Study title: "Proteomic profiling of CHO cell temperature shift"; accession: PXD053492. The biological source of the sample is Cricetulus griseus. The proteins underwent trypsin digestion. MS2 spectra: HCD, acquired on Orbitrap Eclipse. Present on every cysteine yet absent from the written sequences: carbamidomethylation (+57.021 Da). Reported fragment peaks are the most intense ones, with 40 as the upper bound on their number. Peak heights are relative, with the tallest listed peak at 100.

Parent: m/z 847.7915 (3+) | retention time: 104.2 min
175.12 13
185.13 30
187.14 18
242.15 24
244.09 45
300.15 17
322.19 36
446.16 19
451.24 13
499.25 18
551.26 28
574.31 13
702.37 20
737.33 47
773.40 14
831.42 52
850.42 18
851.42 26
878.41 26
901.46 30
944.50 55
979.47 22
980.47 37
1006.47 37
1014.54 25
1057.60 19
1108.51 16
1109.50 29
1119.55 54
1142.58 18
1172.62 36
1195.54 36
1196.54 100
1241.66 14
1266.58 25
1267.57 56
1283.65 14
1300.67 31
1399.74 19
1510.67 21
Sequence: VSKEESLQIQVQDILEQNEALK
Conf.: good, 90%
Close rivals: nothing close
Modifications: none
Elemental formula: C109H185N29O40
Mass error: +7.6 ppm
Matched intensity: 30%
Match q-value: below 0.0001
Precursor neutral mass: 2540.353 Da
Stretches of unproven order: V1-L7, N18-K22
Peak labels: b8(2+) 451.24; y5 574.31; y6 702.37; b7 773.40; y7 831.42; b8 901.46; y8 944.50; b9 1014.54; y9 1057.60; y10 1172.62; b11 1241.66; y11-17 1283.65; y11 1300.67; y12 1399.74